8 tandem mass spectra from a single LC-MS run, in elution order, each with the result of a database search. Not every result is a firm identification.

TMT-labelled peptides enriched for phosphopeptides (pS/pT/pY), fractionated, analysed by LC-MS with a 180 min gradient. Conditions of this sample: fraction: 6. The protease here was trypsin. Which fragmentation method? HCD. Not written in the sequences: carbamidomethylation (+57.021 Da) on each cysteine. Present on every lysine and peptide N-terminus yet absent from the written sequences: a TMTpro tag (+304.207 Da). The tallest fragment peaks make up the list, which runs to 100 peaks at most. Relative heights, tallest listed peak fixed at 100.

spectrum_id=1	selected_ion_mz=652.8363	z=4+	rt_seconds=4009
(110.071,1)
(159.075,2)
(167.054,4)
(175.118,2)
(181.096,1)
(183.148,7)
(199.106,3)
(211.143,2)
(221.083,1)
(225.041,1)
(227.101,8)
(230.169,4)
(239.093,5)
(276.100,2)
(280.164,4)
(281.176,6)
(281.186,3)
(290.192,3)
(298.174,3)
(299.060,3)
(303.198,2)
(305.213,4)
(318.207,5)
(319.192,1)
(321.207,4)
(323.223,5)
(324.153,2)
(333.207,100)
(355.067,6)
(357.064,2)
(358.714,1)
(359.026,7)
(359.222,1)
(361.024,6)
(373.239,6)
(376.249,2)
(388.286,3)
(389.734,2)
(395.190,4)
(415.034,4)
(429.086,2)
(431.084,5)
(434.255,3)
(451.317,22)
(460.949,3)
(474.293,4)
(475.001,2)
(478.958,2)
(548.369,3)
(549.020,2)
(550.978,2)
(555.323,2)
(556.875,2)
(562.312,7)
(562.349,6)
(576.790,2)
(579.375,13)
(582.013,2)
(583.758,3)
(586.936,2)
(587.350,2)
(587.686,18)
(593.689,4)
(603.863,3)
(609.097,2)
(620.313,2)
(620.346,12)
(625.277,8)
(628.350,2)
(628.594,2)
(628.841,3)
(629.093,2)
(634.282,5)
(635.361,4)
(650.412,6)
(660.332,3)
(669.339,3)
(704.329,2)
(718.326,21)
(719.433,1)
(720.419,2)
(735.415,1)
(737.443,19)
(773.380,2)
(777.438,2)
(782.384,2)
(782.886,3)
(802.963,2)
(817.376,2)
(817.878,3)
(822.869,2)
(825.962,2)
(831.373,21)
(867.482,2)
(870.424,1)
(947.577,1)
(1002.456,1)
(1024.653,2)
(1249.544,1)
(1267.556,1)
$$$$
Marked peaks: 451.317 (y1) | 579.375 (y2) | 290.192 (y2++) | 650.412 (y3) | 737.443 (y4) | 947.577 (y6) | 474.293 (y6++) | 583.758 (b8++) | 1267.556 (b9) | 634.282 (b9++) | 718.326 (b11++) | 831.373 (b13++) | 562.349 (y2-NH3) | 719.433 (y4-H2O) | 720.419 (y4-NH3) | 562.312 (b3-H3PO4) | 1249.544 (b9-H2O) | 625.277 (b9-H2O++) | 669.339 (b11-H3PO4++) | 782.384 (b13-H3PO4++) | 280.164 (int PIS-H2O) | 298.174 (int PIS) | 324.153 (int PEP) | 395.190 (int PAPE) | 110.071 (immonium H) | 305.213 (tag ion) | 782.886 (b13-H3PO4++ 13C)
Assignment: SST[Phospho]PSHGQTPAPEPISAQK (prob. 45%); SSTPS[Phospho]HGQTPAPEPISAQK (prob. 25%); SS[Phospho]TPSHGQTPAPEPISAQK (prob. 15%); S[Phospho]STPSHGQTPAPEPISAQK (prob. 5%)

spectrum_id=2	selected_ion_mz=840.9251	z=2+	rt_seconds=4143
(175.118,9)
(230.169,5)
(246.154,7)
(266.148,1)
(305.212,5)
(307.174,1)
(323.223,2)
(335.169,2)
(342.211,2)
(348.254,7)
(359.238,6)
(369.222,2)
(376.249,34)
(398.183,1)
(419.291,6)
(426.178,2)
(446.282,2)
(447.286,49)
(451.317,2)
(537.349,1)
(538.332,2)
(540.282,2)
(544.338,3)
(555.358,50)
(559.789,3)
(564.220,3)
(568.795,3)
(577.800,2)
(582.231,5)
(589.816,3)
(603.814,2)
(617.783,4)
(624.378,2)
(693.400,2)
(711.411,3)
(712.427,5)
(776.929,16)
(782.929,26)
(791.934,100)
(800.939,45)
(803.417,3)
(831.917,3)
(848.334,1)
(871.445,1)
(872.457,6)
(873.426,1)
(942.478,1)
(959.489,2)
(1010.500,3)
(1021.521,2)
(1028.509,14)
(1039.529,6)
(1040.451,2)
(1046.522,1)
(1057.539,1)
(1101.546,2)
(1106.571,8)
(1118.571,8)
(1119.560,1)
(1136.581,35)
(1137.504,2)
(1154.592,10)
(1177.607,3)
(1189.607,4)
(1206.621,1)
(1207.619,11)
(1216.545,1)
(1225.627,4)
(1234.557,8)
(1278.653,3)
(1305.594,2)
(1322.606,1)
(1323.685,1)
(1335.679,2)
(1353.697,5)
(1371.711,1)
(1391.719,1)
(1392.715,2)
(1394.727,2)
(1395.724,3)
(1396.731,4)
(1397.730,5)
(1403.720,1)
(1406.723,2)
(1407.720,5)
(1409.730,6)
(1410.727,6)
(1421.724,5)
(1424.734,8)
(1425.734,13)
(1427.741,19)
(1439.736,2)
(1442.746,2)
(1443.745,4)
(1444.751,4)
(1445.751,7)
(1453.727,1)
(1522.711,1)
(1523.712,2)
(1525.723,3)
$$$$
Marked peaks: 175.118 (y1) | 246.154 (y2) | 359.238 (y3) | 555.358 (y5) | 1040.451 (y9) | 1137.504 (y10) | 1234.557 (y11) | 617.783 (y11++) | 1305.594 (y12) | 376.249 (b1) | 447.286 (b2) | 544.338 (b3) | 712.427 (b5) | 872.457 (b6) | 959.489 (b7) | 1322.606 (b10) | 342.211 (y3-NH3) | 538.332 (y5-NH3) | 624.378 (y6-H3PO4) | 711.411 (y7-H3PO4) | 871.445 (y8-H3PO4) | 942.478 (y9-H3PO4) | 1039.529 (y10-H3PO4) | 1136.581 (y11-H3PO4) | 1216.545 (y11-H2O) | 568.795 (y11-H3PO4++) | 1207.619 (y12-H3PO4) | 1028.509 (b8-H3PO4) | 348.254 (a1) | 419.291 (a2) | 791.934 (precursor-H3PO4++) | 831.917 (precursor-H2O++) | 266.148 (int APP) | 426.178 (int PPAC) | 305.212 (tag ion)
Assignment: AAPPACSS[Phospho]PVLAR (prob. 99%)
Monoisotopic mass: 1679.8391 Da
Precursor mass error: -2.0 ppm
Residues whose order the peaks leave open: P9-V10

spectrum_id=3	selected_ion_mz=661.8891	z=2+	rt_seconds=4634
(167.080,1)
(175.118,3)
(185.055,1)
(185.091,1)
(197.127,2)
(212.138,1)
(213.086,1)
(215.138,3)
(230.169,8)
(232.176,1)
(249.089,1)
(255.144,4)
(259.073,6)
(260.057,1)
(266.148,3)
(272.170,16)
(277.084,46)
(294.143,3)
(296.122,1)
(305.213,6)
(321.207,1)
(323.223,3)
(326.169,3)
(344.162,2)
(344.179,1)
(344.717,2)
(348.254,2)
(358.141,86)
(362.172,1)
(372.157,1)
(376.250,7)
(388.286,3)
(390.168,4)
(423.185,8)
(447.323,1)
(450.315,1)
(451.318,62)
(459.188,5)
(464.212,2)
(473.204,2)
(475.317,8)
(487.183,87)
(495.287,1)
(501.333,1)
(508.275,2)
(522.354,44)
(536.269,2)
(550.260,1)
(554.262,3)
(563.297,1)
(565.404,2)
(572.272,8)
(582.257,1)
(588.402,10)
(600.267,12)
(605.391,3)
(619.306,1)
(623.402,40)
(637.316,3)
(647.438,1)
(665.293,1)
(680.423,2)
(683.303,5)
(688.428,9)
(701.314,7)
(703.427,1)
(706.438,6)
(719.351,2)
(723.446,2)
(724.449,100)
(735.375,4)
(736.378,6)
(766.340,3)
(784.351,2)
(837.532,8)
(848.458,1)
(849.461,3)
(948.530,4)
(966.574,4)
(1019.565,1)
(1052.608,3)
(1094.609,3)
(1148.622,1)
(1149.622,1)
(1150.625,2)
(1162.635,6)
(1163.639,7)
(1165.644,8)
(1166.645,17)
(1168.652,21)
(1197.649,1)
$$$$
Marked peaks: 175.118 (y1) | 272.170 (y2) | 735.375 (y7) | 848.458 (y8) | 376.250 (b1) | 475.317 (b2) | 588.402 (b3) | 255.144 (y2-NH3) | 550.260 (y5-NH3) | 348.254 (a1) | 447.323 (a2) | 305.213 (tag ion)
Assignment: AVLPAS[Dehydrated]PEPR (prob. 35%)

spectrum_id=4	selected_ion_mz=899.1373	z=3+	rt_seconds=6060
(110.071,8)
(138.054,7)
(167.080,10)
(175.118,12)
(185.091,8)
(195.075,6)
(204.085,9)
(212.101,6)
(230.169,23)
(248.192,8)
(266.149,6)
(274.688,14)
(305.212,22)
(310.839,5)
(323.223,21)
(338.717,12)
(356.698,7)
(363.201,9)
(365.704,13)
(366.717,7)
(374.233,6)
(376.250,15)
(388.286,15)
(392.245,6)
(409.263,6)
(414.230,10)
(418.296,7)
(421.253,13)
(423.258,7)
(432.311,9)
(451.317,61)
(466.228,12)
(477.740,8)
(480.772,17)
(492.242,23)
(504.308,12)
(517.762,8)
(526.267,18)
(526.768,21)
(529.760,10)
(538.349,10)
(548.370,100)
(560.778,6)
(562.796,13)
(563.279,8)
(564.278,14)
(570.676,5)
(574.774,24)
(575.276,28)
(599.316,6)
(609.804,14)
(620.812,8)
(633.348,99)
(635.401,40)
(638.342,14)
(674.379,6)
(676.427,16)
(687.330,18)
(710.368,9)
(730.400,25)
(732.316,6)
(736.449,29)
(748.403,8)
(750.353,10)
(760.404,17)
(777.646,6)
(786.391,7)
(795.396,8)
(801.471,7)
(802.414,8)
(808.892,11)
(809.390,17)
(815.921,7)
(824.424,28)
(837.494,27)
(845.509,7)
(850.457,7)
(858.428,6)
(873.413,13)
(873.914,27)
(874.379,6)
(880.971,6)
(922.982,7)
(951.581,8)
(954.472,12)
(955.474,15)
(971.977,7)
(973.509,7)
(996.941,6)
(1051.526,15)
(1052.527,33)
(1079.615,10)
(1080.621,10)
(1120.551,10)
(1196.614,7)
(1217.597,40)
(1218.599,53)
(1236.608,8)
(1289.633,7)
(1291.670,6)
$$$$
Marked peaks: 451.317 (y1) | 548.370 (y2) | 274.688 (y2++) | 635.401 (y3) | 736.449 (y4) | 837.494 (y5) | 1079.615 (y7) | 529.760 (b6++) | 687.330 (b9++) | 808.892 (b12++) | 873.413 (b13++) | 366.717 (b4-H3PO4++) | 845.509 (b5-H3PO4) | 423.258 (b5-H3PO4++) | 480.772 (b6-H3PO4++) | 620.812 (b8-H2O++) | 638.342 (b9-H3PO4++) | 710.368 (b11-H3PO4++) | 750.353 (b11-H2O++) | 824.424 (b13-H3PO4++) | 880.971 (b14-H3PO4++) | 305.212 (tag ion) | 809.390 (b12++ 13C) | 873.914 (b13++ 13C) | 1080.621 (y7 13C)
Assignment: TRTS[Phospho]IDSIDSGVELTTSPK (prob. 50%); T[Phospho]RTSIDSIDSGVELTTSPK (prob. 25%); TRT[Phospho]SIDSIDSGVELTTSPK (prob. 20%)

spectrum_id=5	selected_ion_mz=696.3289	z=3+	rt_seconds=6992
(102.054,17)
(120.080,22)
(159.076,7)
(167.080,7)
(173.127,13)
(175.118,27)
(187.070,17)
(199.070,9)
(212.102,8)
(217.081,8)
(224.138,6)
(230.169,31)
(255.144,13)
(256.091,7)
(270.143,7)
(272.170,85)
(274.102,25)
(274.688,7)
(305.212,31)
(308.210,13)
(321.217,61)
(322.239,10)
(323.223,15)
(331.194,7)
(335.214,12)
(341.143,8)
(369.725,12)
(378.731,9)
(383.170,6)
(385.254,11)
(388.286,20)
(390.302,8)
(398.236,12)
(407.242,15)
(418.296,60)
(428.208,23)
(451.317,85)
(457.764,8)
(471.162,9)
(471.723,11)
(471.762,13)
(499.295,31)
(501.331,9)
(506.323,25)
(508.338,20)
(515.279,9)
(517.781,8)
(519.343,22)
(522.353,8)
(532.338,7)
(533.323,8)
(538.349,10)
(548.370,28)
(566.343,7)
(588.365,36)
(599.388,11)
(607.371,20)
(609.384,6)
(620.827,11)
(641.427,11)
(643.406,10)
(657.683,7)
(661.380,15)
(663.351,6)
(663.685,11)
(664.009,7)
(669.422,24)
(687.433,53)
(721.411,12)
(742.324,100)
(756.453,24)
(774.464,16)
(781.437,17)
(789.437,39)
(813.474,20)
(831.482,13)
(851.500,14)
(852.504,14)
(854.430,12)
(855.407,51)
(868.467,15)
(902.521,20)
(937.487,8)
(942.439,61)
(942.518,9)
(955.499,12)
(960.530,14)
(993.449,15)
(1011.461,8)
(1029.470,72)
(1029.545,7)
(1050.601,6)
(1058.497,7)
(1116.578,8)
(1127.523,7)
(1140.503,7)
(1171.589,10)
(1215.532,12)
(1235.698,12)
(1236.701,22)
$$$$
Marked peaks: 175.118 (y1) | 272.170 (y2) | 385.254 (y3) | 499.295 (y4) | 742.324 (y5) | 855.407 (y6) | 428.208 (y6++) | 942.439 (y7) | 471.723 (y7++) | 1029.470 (y8) | 1215.532 (y10) | 418.296 (b1) | 519.343 (b2) | 1058.497 (b7) | 255.144 (y2-NH3) | 1011.461 (y8-H2O) | 1140.503 (y9-H2O) | 501.331 (b2-H2O) | 588.365 (b3-H3PO4) | 687.433 (b4-H3PO4) | 774.464 (b5-H3PO4) | 854.430 (b5-H2O) | 831.482 (b6-H3PO4) | 960.530 (b7-H3PO4) | 1127.523 (b8-H2O) | 390.302 (a1) | 159.076 (int GE-CO) | 187.070 (int GE) | 199.070 (int ES-H2O) | 217.081 (int ES) | 256.091 (int SGE-H2O) | 274.102 (int SGE) | 471.162 (int LY[Phospho]N) | 102.054 (immonium E) | 305.212 (tag ion)
Assignment: LTS[Phospho]VSGESSLY[Phospho]NLPR (prob. 95%)
Monoisotopic mass: 2085.9710 Da
Precursor mass error: -2.9 ppm
Residues whose order the peaks leave open: S3-S5, G6-E7

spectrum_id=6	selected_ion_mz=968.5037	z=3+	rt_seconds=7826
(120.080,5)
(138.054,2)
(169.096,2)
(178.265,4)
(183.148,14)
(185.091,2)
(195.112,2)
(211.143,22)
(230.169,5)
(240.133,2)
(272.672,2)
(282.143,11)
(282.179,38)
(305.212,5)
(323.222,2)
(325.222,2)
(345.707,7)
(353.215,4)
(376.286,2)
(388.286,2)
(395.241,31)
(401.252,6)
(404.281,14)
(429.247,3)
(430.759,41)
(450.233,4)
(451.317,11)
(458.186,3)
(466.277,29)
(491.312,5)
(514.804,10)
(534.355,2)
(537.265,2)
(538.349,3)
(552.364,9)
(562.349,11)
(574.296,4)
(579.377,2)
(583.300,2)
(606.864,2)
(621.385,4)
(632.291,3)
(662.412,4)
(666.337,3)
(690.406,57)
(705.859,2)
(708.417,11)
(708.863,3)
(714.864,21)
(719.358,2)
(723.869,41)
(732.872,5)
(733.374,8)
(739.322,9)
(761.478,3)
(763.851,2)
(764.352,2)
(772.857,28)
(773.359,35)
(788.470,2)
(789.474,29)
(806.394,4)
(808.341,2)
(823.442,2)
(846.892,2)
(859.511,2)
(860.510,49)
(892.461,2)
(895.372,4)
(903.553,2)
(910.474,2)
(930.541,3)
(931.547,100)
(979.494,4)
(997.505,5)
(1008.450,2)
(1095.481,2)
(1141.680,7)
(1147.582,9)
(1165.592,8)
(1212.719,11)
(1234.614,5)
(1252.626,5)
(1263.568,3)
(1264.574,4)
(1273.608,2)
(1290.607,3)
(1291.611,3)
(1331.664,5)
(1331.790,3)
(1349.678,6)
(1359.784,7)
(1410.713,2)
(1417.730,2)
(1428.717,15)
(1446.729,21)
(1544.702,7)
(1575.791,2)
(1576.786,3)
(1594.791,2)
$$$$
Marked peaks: 451.317 (y1) | 552.364 (y2) | 719.358 (y3) | 806.394 (y4) | 1008.450 (y6) | 1095.481 (y7) | 1263.568 (y9) | 632.291 (y9++) | 1544.702 (y12) | 772.857 (y12++) | 404.281 (b1) | 491.312 (b2) | 562.349 (b3) | 690.406 (b4) | 789.474 (b5) | 860.510 (b6) | 931.547 (b7) | 1141.680 (b9) | 1212.719 (b10) | 1359.784 (b11) | 621.385 (y3-H3PO4) | 708.417 (y4-H3PO4) | 823.442 (y5-H3PO4) | 910.474 (y6-H3PO4) | 997.505 (y7-H3PO4) | 1165.592 (y9-H3PO4) | 583.300 (y9-H3PO4++) | 1252.626 (y10-H3PO4) | 1349.678 (y11-H3PO4) | 1446.729 (y12-H3PO4) | 723.869 (y12-H3PO4++) | 763.851 (y12-H2O++) | 376.286 (a1) | 534.355 (a3) | 662.412 (a4) | 761.478 (a5) | 903.553 (a7) | 1331.790 (a11) | 169.096 (int AP) | 183.148 (int PL-CO) | 185.091 (int PS) | 195.112 (int PP) | 211.143 (int PL) | 240.133 (int AAP) | 282.143 (int PPS) | 282.179 (int APL) | 353.215 (int AAPL) | 429.247 (int PLAF) | 450.233 (int PPSPA) | 458.186 (int PASSD) | 537.265 (int PPSPAS) | 120.080 (immonium F) | 305.212 (tag ion) | 764.352 (y12-H2O++ 13C) | 773.359 (y12++ 13C) | 1264.574 (y9 13C)
Assignment: VSAQVAAPLAFPPSPASSDSS[Phospho]TK (prob. 90%); VSAQVAAPLAFPPSPASSDS[Phospho]STK (prob. 5%)
Monoisotopic mass: 2902.4975 Da
Precursor mass error: -2.8 ppm
Residues whose order the peaks leave open: P8-L9, P12-S14, P15-A16, S18-D19

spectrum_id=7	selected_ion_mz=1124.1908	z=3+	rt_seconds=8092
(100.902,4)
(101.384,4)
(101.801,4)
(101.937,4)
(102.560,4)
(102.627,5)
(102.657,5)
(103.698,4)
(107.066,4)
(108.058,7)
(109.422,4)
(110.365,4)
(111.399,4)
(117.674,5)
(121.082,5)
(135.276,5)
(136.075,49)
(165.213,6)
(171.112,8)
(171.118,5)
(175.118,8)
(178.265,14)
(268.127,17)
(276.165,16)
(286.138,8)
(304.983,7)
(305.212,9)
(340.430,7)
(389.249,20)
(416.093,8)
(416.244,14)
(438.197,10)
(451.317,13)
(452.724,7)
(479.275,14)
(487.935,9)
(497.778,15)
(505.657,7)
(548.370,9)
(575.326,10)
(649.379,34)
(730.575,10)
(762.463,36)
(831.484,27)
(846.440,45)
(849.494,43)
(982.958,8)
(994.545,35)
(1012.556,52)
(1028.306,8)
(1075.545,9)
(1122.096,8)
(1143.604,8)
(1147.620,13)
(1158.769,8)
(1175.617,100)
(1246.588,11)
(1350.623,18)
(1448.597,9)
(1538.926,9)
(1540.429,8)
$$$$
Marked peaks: 175.118 (y1) | 276.165 (y2) | 389.249 (y3) | 575.326 (y4) | 846.440 (y7) | 1448.597 (y13) | 479.275 (b2) | 649.379 (b4) | 762.463 (b5) | 849.494 (b6) | 1012.556 (b7) | 1175.617 (b8) | 1350.623 (y13-H3PO4) | 831.484 (b6-H2O) | 994.545 (b7-H2O) | 1147.620 (a8) | 171.112 (int LG) | 268.127 (int PTS-H2O) | 286.138 (int PTS) | 136.075 (immonium Y) | 305.212 (tag ion)
Assignment: SSLGLSYYPTSSTSSVSSSSSS[Phospho]PSSWLTR via the M+1 peak (prob. 45%); SSLGLSYYPTSSTSSVSSS[Phospho]SSSPSSWLTR via the M+1 peak (prob. 10%); SSLGLSYYPTSSTSSVSSSSS[Phospho]SPSSWLTR via the M+1 peak (prob. 10%); SSLGLSYYPTSSTSSVSSSS[Phospho]SSPSSWLTR via the M+1 peak (prob. 10%)

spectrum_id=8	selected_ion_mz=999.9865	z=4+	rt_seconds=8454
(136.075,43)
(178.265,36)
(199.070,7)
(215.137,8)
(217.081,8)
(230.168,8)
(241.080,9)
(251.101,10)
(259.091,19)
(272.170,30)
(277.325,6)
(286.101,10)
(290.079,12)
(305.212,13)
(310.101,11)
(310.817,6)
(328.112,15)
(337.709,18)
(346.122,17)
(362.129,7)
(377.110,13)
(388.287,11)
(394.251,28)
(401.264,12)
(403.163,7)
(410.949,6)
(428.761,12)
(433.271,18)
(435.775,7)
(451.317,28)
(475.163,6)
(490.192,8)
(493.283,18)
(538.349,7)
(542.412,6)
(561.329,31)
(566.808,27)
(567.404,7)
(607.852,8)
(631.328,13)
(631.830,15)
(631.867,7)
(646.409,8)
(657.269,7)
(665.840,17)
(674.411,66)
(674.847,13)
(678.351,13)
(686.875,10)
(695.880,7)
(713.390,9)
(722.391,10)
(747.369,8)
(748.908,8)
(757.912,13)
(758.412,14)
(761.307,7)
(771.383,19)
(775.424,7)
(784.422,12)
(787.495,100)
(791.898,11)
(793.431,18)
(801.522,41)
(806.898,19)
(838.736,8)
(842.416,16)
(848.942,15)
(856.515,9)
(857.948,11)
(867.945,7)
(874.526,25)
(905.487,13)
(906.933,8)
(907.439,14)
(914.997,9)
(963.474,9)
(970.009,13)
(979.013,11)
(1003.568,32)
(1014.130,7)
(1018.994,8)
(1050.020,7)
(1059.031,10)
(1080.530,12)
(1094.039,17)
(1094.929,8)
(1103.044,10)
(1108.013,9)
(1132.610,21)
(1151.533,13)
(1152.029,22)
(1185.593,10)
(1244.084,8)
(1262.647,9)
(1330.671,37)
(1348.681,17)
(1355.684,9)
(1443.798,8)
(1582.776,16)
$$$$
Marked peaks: 272.170 (y2) | 801.522 (y4) | 401.264 (y4++) | 1355.684 (y9) | 678.351 (y9++) | 771.383 (y11++) | 806.898 (y12++) | 842.416 (y13++) | 906.933 (y14++) | 963.474 (y15++) | 1108.013 (y17++) | 1151.533 (y18++) | 433.271 (b1) | 561.329 (b2) | 674.411 (b3) | 787.495 (b4) | 874.526 (b5) | 1003.568 (b6) | 1132.610 (b7) | 1348.681 (b9) | 1582.776 (b11) | 435.775 (y5-H3PO4++) | 686.875 (y10-H3PO4++) | 722.391 (y11-H3PO4++) | 757.912 (y12-H3PO4++) | 793.431 (y13-H3PO4++) | 857.948 (y14-H3PO4++) | 979.013 (y16-H3PO4++) | 1018.994 (y16-H2O++) | 1059.031 (y17-H3PO4++) | 856.515 (b5-H2O) | 1330.671 (b9-H2O) | 199.070 (int SE-H2O) | 217.081 (int SE) | 241.080 (int EE-H2O) | 251.101 (int SY) | 259.091 (int EE) | 290.079 (int CE) | 328.112 (int SEE-H2O) | 346.122 (int SEE) | 377.110 (int SCE) | 403.163 (int CEI) | 475.163 (int SEEE) | 490.192 (int LSCE) | 136.075 (immonium Y) | 305.212 (tag ion) | 758.412 (y12-H3PO4++ 13C) | 907.439 (y14++ 13C) | 1152.029 (y18++ 13C)
Assignment: QQLLSEEESYALSCEIEAAADANTTS[Phospho]PKPR (prob. 95%)
Monoisotopic mass: 3995.9321 Da
Precursor mass error: -3.8 ppm
Residues whose order the peaks leave open: E8-S9, Y10-A11, C14-E15, A20-D21, A22-S26, P27-K28, P29-R30